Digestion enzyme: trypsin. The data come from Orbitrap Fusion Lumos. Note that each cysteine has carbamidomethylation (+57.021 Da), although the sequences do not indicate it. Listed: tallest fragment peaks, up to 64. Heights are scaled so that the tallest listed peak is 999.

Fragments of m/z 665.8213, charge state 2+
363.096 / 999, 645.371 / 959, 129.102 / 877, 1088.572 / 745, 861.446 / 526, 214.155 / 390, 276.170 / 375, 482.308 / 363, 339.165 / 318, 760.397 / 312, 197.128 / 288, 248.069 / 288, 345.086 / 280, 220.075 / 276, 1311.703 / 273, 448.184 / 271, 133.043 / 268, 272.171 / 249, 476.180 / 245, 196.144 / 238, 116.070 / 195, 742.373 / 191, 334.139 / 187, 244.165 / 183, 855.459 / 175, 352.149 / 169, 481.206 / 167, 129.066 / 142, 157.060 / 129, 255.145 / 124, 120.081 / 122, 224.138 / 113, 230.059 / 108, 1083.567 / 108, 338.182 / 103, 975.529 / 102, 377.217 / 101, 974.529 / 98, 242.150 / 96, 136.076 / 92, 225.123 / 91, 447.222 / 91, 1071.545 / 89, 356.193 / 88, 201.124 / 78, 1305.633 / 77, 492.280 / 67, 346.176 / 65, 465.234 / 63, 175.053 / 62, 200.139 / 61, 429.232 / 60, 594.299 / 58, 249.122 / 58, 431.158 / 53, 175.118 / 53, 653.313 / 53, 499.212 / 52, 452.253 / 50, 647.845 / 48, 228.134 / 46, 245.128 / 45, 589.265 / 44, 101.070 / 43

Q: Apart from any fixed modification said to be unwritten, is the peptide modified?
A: No.

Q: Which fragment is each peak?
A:
ion	m/z
b_3	363.096
b_2	248.069
b_3-H2O	345.086
a_2	220.075
a_4	448.184
a_1	133.043
b_4	476.180
y_1	116.070
y_6	742.373
int. SYT-H2O	334.139
y_2	244.165
y_7	855.459
int. SYT	352.149
immonium F	120.081
b_2-H2O	230.059
y_9	1083.567
int. TFK	377.217
immonium Y	136.076
y_4	492.280
int. ISYT	465.234
int. SDII	429.232
b_5	589.265

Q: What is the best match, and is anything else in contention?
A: CSDIISYTFKP, 99%
Probably co-isolated: QINLTDYPIPR (2+), giving y_1 175.118, b_2 242.150, y_2 272.171, b_3 356.193, y_4 482.308, y_5 645.371, y_6 760.397, y_7 861.446, y_8 974.529, y_9 1088.572